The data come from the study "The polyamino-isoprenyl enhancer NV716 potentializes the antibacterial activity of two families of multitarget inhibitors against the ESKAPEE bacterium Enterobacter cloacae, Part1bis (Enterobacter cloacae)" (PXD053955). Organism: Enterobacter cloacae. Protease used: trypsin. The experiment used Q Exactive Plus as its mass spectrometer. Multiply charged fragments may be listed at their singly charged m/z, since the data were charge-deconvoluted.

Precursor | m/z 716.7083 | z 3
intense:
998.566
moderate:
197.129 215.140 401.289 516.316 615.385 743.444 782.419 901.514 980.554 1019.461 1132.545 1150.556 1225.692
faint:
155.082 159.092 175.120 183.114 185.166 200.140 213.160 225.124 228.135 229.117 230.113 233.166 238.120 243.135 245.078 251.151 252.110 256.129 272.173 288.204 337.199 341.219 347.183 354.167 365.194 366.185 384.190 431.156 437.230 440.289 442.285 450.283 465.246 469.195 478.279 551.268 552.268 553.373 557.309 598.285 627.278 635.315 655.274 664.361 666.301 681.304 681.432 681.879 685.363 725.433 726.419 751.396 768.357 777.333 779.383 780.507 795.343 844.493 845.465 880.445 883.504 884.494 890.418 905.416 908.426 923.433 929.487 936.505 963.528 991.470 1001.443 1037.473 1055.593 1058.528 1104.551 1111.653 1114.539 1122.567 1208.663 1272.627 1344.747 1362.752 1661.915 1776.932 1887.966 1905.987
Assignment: ELEDWLHNLPGTQVDILR, 0.99
Formula: C96H150N26O30; Calculated monoisotopic mass: 2147.1011 Da; Mass error: +0.9 ppm; Intensity explained: 74%; Bond coverage: 15 of 17; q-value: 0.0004; Observed mass: 2147.103 Da; Order taken from the database: E1-L2, W5-L6
Fragment matches:
155.082 → internal-PG
159.092 → immonium W
175.120 → y1
200.140 → internal-NL-CO
215.140 → a2
225.124 → b2-H2O
228.135 → internal-NL
229.117 → internal-DI
230.113 → internal-TQ
238.120 → internal-PGT-H2O
243.135 → b2
245.078 → internal-ED
251.151 → internal-LH
252.110 → internal-HN
256.129 → internal-PGT
288.204 → y2
354.167 → b3-H2O
365.194 → internal-LHN
384.190 → internal-PGTQ
401.289 → y3
431.156 → internal-EDW
437.230 → internal-WLH
469.195 → b4-H2O
478.279 → internal-LHNL
516.316 → y4
598.285 → internal-PGTQVD
615.385 → y5
655.274 → b5-H2O
681.879 → y12++
725.433 → y6-H2O
726.419 → y6-NH3
743.444 → y6
768.357 → b6-H2O
844.493 → y7
883.504 → y8-H2O
884.494 → y8-NH3
901.514 → y8
905.416 → b7-H2O
923.433 → b7
980.554 → y9-H2O
998.566 → y9
1019.461 → b8-H2O
1037.473 → b8
1111.653 → y10
1122.567 → a9
1132.545 → b9-H2O
1150.556 → b9
1208.663 → y11-NH3
1225.692 → y11
1344.747 → y12-H2O
1362.752 → y12
1661.915 → y14
1776.932 → y15
1887.966 → y16-H2O
1905.987 → y16